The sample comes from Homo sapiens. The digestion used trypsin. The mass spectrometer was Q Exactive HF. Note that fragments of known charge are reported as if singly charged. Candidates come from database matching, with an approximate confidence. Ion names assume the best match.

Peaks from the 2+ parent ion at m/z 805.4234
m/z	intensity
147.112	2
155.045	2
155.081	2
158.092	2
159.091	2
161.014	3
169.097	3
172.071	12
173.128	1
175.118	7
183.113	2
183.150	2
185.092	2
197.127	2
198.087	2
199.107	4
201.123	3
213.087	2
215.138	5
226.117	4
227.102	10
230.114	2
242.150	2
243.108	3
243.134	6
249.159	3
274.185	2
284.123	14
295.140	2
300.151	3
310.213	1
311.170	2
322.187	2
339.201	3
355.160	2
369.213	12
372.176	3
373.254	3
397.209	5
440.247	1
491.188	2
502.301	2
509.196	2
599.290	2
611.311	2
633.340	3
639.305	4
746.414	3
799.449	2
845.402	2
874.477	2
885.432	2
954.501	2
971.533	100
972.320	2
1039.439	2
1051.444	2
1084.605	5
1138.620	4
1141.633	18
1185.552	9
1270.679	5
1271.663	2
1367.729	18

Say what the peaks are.
b2-NH3+	155.045
y1-NH3+	158.092
internal AP	169.097
b2+	172.071
y1+	175.118
internal PE-CO	199.107
internal PQ	226.117
internal PE	227.102
internal QL	242.150
b3+	243.108
y2+	274.185
internal PEG	284.123
internal EGL	300.151
internal LPQ	339.201
internal APEG	355.160
y3+	373.254
internal PEGL	397.209
y4+	502.301
b6-NH3+	509.196
a7+	611.311
y5+	633.340
b7+	639.305
y6+	746.414
y7+	874.477
y8-NH3+	954.501
y8+	971.533
y9+	1084.605
y10+	1141.633
y11+	1270.679
y12+	1367.729

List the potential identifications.
GNAPEGLPQLMEVVR
Confidence in the match: very high
Competing matches: none

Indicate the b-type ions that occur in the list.
b2, b3 and b7.

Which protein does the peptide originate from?
CCR4-NOT transcription complex subunit 1 (CNOT1, A5YKK6), residues 1800 to 1814.